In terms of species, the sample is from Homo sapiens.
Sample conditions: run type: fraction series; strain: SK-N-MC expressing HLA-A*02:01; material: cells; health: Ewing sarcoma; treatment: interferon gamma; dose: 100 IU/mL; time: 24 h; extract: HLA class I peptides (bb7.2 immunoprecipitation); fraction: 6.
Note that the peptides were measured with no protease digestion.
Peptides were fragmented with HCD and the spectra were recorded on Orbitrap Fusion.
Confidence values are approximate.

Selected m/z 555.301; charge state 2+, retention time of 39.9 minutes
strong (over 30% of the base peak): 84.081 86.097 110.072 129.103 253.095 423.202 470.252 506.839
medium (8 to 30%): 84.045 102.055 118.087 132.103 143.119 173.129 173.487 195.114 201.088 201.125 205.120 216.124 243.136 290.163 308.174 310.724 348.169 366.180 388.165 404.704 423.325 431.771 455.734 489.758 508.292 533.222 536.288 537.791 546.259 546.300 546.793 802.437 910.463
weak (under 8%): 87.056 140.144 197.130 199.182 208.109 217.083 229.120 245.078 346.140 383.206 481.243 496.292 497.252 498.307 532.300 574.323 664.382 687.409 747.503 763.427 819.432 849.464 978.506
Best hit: GLHDIKNAEL
Match confidence: 99%
Modifications: none
Formula: C48H80N14O16
Precursor neutral mass: 1108.587 Da
Order taken from the database: G1-L2, N7-A8
Assigned peaks:
mz,ion
110.072,imm. H
86.097,imm. L/I
84.081,imm. K-NH3
470.252,y8++
423.202,b4
253.095,int HD
489.758,b9++
308.174,b3
143.119,a2
290.163,b3-H2O
132.103,y1
243.136,y2-H2O
546.793,parent-NH3++
802.437,y7
536.288,b5
366.180,int LHD
201.125,int DI-CO
84.045,imm. E-H2O
102.055,imm. E
201.088,int AE
508.292,a5
546.300,parent-H2O++
229.120,int DI
849.464,b8
687.409,y6
574.323,y5
87.056,imm. N
978.506,b9
664.382,b6
481.243,b9-NH3++